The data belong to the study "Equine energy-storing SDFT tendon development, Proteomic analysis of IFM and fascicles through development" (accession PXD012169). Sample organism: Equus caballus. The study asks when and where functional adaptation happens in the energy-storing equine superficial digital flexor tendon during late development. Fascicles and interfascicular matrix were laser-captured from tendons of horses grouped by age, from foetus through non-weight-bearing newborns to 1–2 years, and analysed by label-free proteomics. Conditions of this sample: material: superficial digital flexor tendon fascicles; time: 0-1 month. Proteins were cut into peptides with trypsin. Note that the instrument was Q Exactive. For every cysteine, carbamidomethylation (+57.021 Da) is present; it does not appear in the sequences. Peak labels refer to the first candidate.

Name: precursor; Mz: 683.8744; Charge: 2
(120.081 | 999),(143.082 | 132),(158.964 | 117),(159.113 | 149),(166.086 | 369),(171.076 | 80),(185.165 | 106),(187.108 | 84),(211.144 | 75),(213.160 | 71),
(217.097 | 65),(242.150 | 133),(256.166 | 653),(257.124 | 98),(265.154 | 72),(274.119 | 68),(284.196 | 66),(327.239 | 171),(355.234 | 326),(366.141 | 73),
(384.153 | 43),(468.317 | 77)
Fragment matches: imm. F = 120.081, b2 = 143.082, int. SV-CO = 159.113, y1 = 166.086, int. LV-CO = 185.165, int. SV = 187.108, int. LV = 213.160, int. IQ = 242.150, b3 = 256.166, int. QQ = 257.124, y2 = 265.154, int. ALV = 284.196, a4 = 327.239, b4 = 355.234, b5 = 468.317
Proposed sequence: AALVIQQSGFSVF
ID confidence: very high
Close rivals: none in contention
Modified residues: none
Molecular formula: C64H99N15O18
Monoisotopic mass: 1365.7293 Da
Protein match: Collagen alpha-1(XII) chain (COL12A1, A0A3Q2HPX3)
Specificity: one end was not made by the enzyme
Residues whose order the peaks leave open: Q6-S11